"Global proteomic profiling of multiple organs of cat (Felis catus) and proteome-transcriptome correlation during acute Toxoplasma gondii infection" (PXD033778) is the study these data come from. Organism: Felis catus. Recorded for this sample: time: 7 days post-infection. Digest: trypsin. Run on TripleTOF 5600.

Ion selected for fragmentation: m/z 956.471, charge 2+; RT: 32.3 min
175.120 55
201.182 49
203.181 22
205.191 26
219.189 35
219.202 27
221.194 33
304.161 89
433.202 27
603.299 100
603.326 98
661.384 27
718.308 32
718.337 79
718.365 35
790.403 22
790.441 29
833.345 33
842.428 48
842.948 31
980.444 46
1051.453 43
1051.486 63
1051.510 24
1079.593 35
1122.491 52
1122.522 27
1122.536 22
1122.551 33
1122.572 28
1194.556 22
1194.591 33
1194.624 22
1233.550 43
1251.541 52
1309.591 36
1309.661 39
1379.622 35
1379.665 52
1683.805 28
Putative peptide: [Acetyl]-ADK[iTRAQ8plex]EAAFDDAVEER
Match probability: 0.99
Formula: C74[13C]7H126N21[15N]O31; Calculated mass: 1910.9165 Da; Cleavages seen: 10 of 13; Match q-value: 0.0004; From protein: Histone-binding protein RBBP4-like N-terminal domain-containing protein (RBBP4, A0ABI8AMN5); Protein positions: 2-15; Species: Felis catus; Observed mass: 1910.927 Da; Order not fixed by the main ion series: A1-D2, F7-D8, A10-V11
Fragment matches: 175.12 -> y1+, 304.16 -> y2+, 433.20 -> y3+, 603.30 -> y5+, 718.34 -> y6+, 980.44 -> y8+, 1051.45 -> y9+, 1122.49 -> y10+, 1251.54 -> y11+, 842.43 -> y12++, 661.38 -> b3+, 790.44 -> b4+, 1194.59 -> b8+, 1233.55 -> y11-H2O+